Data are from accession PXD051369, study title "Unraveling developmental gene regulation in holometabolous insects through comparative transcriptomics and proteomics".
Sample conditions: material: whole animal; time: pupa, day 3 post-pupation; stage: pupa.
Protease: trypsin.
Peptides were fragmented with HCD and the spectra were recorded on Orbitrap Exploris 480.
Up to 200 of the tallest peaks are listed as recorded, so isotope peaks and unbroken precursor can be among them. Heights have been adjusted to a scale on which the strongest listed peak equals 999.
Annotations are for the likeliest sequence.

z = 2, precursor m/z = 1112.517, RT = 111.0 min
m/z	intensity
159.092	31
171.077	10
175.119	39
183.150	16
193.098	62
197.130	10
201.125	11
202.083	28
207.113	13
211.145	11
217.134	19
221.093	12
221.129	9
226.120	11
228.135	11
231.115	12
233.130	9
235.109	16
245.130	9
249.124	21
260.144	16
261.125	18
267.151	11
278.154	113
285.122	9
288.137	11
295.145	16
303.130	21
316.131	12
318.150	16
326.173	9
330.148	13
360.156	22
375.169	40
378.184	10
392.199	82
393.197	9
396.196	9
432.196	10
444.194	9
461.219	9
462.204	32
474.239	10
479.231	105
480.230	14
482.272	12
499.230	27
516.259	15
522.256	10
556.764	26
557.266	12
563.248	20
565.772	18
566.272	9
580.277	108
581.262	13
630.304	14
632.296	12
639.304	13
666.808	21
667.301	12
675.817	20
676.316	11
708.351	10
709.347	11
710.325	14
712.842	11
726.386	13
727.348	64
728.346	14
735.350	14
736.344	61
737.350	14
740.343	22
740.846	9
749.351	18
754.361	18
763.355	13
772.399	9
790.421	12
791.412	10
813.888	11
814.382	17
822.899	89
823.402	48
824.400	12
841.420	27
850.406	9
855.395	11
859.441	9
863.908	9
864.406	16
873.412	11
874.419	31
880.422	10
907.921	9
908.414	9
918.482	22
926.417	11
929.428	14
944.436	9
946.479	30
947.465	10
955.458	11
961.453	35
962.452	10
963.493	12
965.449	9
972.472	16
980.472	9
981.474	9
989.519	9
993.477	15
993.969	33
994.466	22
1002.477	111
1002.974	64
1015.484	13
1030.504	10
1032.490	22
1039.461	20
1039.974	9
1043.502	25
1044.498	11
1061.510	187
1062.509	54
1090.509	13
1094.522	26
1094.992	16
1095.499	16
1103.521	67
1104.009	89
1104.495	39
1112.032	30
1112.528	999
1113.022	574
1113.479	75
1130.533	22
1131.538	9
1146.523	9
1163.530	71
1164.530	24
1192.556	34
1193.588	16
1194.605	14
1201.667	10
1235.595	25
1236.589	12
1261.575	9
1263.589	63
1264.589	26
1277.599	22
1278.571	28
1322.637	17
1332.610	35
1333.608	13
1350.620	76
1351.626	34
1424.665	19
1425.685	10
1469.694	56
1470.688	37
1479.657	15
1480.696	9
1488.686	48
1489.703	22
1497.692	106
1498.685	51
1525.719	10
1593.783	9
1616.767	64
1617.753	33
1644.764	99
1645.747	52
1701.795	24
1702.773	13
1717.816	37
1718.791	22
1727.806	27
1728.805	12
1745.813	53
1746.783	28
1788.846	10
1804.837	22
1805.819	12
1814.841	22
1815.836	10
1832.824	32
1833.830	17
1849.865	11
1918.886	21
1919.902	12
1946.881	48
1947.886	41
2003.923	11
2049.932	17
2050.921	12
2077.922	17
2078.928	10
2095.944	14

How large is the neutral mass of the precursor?
It is 2223.019 Da, since (m/z − 1.00728) × 2 gives that value.

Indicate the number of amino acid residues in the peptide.
19 residues.

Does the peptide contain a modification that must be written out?
No reportable modification.

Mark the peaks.
183.150 = internal PI-CO | 193.098 = a2 | 202.083 = internal SN | 207.113 = internal SF-CO | 211.145 = internal PI | 217.134 = internal PF-CO | 221.093 = b2 | 221.129 = internal FT-CO | 231.115 = internal FT-H2O | 235.109 = internal SF | 245.130 = internal PF | 249.124 = internal FT | 260.144 = y2-H2O | 261.125 = y2-NH3 | 267.151 = internal FF-CO | 278.154 = y2 | 285.122 = internal TSN-H2O | 295.145 = internal FF | 303.130 = internal TSN | 318.150 = b3 | 326.173 = internal PID | 360.156 = internal PFD | 375.169 = y3-NH3 | 378.184 = internal FFT-H2O | 392.199 = y3 | 396.196 = internal FFT | 461.219 = y4-H2O | 462.204 = y4-NH3 | 479.231 = y4 | 480.230 = y4 isotope | 482.272 = internal DRPI | 516.259 = internal PFDR | 522.256 = b9-H2O++ | 563.248 = y5-NH3 | 580.277 = y5 | 632.296 = b11++ | 666.808 = b12-H2O++ | 667.301 = b12-NH3++ | 675.817 = b12++ | 676.316 = b12++ isotope | 708.351 = a6 | 709.347 = y6-H2O | 710.325 = y6-NH3 | 727.348 = y6 | 728.346 = y6 isotope | 736.344 = b6 | 737.350 = b6 isotope | 740.343 = b13-H2O++ | 740.846 = b13-H2O++ isotope | 749.351 = b13++ | 813.888 = b14-H2O++ | 814.382 = b14-NH3++ | 822.899 = y14++ | 823.402 = y14++ isotope | 864.406 = b15-H2O++ | 873.412 = b15++ | 874.419 = y7 | 880.422 = y15++ | 907.921 = b16-H2O++ | 918.482 = a8 | 944.436 = y8-NH3 | 946.479 = b8 | 961.453 = y8 | 962.452 = y8 isotope | 993.477 = y17-H2O++ | 993.969 = y17-NH3++ | 994.466 = y17-NH3++ isotope | 1002.477 = y17++ | 1002.974 = y17++ isotope | 1032.490 = y9 | 1039.461 = b18++ | 1043.502 = b9-H2O | 1044.498 = b9-H2O isotope | 1061.510 = b9 | 1062.509 = b9 isotope | 1103.521 = prec-H2O++ | 1104.009 = prec-NH3++ | 1163.530 = y10 | 1164.530 = y10 isotope | 1192.556 = b10 | 1235.595 = a11 | 1236.589 = a11 isotope | 1263.589 = b11 | 1264.589 = b11 isotope | 1278.571 = y11 | 1332.610 = b12-H2O | 1333.608 = b12-H2O isotope | 1350.620 = b12 | 1351.626 = b12 isotope | 1469.694 = a13 | 1470.688 = a13 isotope | 1488.686 = y13 | 1497.692 = b13 | 1498.685 = b13 isotope | 1616.767 = a14 | 1644.764 = b14 | 1717.816 = a15 | 1727.806 = b15-H2O | 1728.805 = b15-H2O isotope | 1745.813 = b15 | 1804.837 = a16 | 1814.841 = b16-H2O | 1815.836 = b16-H2O isotope | 1832.824 = b16 | 1833.830 = b16 isotope | 1918.886 = a17 | 1919.902 = a17 isotope | 1946.881 = b17 | 1947.886 = b17 isotope | 2003.923 = y17 | 2049.932 = a18 | 2050.921 = a18 isotope | 2077.922 = b18 | 2078.928 = b18 isotope

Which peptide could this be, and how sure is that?
GYPFDRPIDMASFFTSNMK [99%]

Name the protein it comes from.
Sex-specific storage-protein 1 (SP1, P09179), residues 673 to 691 (not unique: other genes encoding it, 1).

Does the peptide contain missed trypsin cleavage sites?
No.